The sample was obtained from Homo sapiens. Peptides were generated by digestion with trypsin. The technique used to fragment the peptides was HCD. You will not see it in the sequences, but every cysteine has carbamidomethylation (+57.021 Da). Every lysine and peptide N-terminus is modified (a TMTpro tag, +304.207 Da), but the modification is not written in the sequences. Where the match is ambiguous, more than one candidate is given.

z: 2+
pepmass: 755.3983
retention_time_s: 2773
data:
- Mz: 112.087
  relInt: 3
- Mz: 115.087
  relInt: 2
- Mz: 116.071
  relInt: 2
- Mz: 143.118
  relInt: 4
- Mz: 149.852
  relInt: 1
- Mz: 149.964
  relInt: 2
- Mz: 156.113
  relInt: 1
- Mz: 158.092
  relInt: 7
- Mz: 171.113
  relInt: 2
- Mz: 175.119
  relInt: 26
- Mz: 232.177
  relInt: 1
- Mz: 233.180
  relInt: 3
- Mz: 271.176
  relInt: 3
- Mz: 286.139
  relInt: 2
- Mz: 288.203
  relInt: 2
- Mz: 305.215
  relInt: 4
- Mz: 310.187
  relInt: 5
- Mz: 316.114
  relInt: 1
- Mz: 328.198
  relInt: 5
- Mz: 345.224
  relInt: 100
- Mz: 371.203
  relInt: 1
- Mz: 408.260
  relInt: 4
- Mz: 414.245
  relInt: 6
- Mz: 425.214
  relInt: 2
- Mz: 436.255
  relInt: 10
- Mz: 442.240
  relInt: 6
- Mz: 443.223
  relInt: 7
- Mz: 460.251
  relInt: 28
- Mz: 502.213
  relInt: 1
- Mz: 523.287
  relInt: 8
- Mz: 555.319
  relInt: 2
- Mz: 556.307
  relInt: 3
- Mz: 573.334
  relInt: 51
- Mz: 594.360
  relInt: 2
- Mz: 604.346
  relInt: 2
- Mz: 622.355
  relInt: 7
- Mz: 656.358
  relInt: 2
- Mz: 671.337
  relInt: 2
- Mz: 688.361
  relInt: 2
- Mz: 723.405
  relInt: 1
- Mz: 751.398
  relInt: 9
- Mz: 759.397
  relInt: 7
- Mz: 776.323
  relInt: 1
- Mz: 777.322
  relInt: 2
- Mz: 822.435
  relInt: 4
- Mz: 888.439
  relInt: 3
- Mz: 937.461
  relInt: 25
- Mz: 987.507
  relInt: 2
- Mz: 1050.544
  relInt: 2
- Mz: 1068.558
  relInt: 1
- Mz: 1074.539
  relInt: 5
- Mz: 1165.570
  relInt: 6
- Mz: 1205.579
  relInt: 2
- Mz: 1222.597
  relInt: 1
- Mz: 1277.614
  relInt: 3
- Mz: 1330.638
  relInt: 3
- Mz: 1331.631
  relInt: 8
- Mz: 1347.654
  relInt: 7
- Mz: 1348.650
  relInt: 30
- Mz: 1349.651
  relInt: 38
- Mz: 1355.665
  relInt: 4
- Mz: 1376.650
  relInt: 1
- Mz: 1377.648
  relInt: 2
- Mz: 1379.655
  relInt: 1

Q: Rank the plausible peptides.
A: MSVEADIN[Deamidated]GLR, probability 99%

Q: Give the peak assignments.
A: 112.087 immonium R-NH3, 143.118 internal-GL-CO, 158.092 y_1-NH3, 171.113 internal-GL, 175.119 y_1, 271.176 y_2-NH3, 286.139 internal-IN[Deamidated]G, 288.203 y_2, 305.215 whole tag, 316.114 internal-EAD, 328.198 y_3-NH3, 345.224 y_3, 408.260 a_1, 436.255 b_1, 442.240 y_4-H2O, 443.223 y_4-NH3, 460.251 y_4, 523.287 b_2, 556.307 y_5-NH3, 573.334 y_5, 594.360 a_3, 604.346 b_3-H2O, 622.355 b_3, 671.337 y_6-NH3, 688.361 y_6, 723.405 a_4, 751.398 b_4, 759.397 y_7, 822.435 b_5, 888.439 y_8, 937.461 b_6, 987.507 y_9, 1050.544 b_7, 1074.539 y_10, 1165.570 b_8, 1222.597 b_9

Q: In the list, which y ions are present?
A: y1, y2, y3, y4, y5, y6, y7, y8, y9 and y10.

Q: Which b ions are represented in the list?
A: b1, b2, b3, b4, b5, b6, b7, b8 and b9.

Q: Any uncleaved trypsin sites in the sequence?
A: Zero missed sites.

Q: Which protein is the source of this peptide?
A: Keratin, type I cytoskeletal 14 (KRT14, P02533), residues 212 to 222 (shared; other genes: 1).